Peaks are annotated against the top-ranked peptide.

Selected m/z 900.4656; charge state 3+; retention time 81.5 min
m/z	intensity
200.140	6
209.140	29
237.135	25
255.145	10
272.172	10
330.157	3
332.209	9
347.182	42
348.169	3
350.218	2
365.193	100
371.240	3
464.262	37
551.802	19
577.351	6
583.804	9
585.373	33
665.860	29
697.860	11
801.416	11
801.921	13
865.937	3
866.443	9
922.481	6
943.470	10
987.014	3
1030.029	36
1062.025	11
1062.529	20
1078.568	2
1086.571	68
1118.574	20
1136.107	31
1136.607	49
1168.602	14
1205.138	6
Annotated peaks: y2 = 272.17, y5 = 585.37, y9^2 = 583.80, y11^2 = 697.86, y18^2 = 1062.03, y19^2 = 1118.57, b3 = 365.19, b4 = 464.26, b5 = 577.35, y2-NH3 = 255.15, y9-CH4SO^2 = 551.80, y11-CH4SO^2 = 665.86, y18-CH4SO^2 = 1030.03, y19-CH4SO^2 = 1086.57, b3-H2O = 347.18, b3-NH3 = 348.17, a2 = 200.14, internal HV-CO = 209.14, internal HV = 237.14, internal LHV = 350.22, y18^2+i = 1062.53
Peptide call: NLHVLSQLEGVDLDM[+15.9949]YRDTVLPR - fairly high
Modifications: oxidation on M15
Chemical formula: C117H191N33O38S
Calculated mass: 2698.3749 Da
Mass error: +0.0 ppm
Bond coverage: 7 of 22
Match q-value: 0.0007
Stretches of unproven order: N1-H3, S6-D12, L13-D14, M15-D18, T19-L21, P22-R23

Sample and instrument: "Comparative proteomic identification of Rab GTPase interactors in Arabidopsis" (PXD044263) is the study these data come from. The sample material stems from Arabidopsis thaliana. Digestion was done with trypsin. The data come from Q Exactive.